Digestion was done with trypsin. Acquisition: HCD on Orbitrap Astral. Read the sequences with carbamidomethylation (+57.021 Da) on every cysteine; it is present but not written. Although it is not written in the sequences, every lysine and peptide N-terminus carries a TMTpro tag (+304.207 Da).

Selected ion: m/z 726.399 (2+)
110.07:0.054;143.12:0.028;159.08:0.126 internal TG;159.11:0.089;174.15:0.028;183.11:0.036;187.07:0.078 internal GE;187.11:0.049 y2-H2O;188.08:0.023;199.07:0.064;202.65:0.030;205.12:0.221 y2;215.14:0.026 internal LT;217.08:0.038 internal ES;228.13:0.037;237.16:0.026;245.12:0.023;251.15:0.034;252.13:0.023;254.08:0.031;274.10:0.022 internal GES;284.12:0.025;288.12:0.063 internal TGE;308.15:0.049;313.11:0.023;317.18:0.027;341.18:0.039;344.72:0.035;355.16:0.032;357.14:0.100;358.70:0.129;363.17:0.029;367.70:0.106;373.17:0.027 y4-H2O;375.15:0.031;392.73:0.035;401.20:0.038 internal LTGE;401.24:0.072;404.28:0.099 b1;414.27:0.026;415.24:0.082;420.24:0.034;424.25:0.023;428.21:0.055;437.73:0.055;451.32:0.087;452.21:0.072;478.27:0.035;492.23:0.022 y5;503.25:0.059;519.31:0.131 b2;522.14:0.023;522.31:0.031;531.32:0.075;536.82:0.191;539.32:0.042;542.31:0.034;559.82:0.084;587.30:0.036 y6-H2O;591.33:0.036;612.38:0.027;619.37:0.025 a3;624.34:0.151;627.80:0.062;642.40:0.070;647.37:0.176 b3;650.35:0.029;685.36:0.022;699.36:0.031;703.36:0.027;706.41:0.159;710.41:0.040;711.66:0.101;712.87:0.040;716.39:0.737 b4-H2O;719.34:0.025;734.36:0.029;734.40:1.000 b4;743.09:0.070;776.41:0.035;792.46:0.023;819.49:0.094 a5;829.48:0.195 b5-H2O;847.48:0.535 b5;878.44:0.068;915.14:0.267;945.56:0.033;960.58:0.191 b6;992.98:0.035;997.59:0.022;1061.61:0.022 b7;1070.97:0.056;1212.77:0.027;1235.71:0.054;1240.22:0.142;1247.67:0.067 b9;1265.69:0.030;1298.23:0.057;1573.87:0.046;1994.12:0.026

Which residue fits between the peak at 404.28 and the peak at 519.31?
The spacing comes out at 115.03. That corresponds to aspartate (D), residue mass 115.03.

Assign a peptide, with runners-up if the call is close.
VDQSILTGESV
Certainty: 99%

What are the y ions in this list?
y2 and y5.